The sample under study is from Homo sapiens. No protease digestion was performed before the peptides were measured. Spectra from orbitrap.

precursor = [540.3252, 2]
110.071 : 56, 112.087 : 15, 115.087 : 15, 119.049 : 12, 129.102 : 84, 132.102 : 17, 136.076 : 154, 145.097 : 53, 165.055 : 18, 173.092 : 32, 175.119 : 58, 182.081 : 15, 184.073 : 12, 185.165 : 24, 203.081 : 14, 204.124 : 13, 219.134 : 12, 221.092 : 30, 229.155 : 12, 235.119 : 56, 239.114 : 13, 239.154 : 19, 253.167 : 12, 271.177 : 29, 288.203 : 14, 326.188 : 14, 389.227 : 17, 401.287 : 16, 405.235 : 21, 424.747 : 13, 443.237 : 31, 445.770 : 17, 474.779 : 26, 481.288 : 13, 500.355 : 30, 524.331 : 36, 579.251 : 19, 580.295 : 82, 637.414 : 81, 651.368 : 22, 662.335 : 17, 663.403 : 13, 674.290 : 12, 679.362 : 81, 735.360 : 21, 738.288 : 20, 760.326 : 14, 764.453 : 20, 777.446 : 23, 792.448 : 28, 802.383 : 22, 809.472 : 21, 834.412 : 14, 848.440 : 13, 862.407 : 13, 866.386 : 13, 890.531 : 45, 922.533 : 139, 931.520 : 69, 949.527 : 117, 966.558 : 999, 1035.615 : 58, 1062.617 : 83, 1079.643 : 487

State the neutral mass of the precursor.
Applying (m/z − 1.00728) × 2 yields 1078.636 Da.

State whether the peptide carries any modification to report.
No, none to report.

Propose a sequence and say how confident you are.
TANRHVLRI
Match probability: 99%

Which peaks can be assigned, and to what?
y1 132.102, y2 288.203, y3 401.287, y4 500.355, y5 637.414, b2 173.092, b4 443.237, b5 580.295, b6 679.362, b7 792.448, b8^2 474.779, y2-NH3 271.177, y7-NH3 890.531, y7-NH3^2 445.770, y8-NH3^2 481.288, b6-NH3 662.335, b8-NH3 931.520, a2 145.097, a6 651.368, a7 764.453, p 1079.643, H immonium 110.071, R-NH3 immonium 112.087